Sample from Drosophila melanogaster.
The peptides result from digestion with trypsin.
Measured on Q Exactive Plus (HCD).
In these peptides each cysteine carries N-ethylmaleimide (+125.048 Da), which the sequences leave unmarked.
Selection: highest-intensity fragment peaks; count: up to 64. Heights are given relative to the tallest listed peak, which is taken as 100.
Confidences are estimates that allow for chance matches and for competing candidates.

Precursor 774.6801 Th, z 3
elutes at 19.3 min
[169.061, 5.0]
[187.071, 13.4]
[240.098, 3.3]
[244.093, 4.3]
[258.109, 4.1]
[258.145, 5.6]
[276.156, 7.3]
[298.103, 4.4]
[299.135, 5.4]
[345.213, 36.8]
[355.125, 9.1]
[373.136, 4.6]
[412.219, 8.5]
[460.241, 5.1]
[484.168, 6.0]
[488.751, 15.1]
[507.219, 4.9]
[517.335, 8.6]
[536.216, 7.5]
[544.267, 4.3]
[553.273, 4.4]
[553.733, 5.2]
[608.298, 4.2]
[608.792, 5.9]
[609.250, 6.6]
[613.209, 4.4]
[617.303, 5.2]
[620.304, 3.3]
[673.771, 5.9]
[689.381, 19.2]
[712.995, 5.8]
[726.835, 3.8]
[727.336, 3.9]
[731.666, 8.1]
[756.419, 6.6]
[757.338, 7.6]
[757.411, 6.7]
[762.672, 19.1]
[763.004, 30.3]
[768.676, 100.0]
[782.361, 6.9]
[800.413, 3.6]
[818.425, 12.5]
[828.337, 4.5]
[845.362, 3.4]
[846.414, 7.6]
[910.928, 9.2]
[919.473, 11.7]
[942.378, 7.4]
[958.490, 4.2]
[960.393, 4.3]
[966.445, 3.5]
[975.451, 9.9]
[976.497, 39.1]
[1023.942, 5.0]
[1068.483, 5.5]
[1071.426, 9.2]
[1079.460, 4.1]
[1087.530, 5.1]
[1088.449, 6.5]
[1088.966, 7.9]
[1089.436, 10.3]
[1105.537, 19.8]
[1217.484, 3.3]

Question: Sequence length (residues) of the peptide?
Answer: Residues: 21.

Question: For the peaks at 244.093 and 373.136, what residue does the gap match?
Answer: Observed difference: 129.043. Matching residue: glutamate (E). Residue mass: 129.043.

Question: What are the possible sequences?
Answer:
1) EGGEQ[+0.9840]EKSNEQEGTEGDKIEK: near certain, 99%

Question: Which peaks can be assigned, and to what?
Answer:
- 276.16: y(2)
- 517.34: y(4)
- 689.38: y(6)
- 818.43: y(7)
- 919.47: y(8)
- 460.24: y(8)++
- 976.50: y(9)
- 488.75: y(9)++
- 1105.54: y(10)
- 553.27: y(10)++
- 617.30: y(11)++
- 782.36: y(14)++
- 846.41: y(15)++
- 910.93: y(16)++
- 975.45: y(17)++
- 1068.48: y(19)++
- 731.67: y(20)+++
- 187.07: b(2)
- 244.09: b(3)
- 373.14: b(4)
- 960.39: b(9)
- 1089.44: b(10)
- 1217.48: b(11)
- 609.25: b(11)++
- 673.77: b(12)++
- 1023.94: b(19)++
- 258.15: y(2)-H2O
- 800.41: y(7)-H2O
- 958.49: y(9)-H2O
- 1087.53: y(10)-H2O
- 544.27: y(10)-H2O++
- 608.30: y(11)-H2O++
- 608.79: y(11)-NH3++
- 966.45: y(17)-H2O++
- 169.06: b(2)-H2O
- 355.13: b(4)-H2O
- 484.17: b(5)-H2O
- 613.21: b(6)-H2O
- 828.34: b(8)-H2O
- 942.38: b(9)-H2O
- 1071.43: b(10)-H2O
- 536.22: b(10)-H2O++
- 1079.46: b(20)-H2O++
- 768.68: precursor-H2O+++
- 240.10: EQ-H2O internal
- 258.11: EQ internal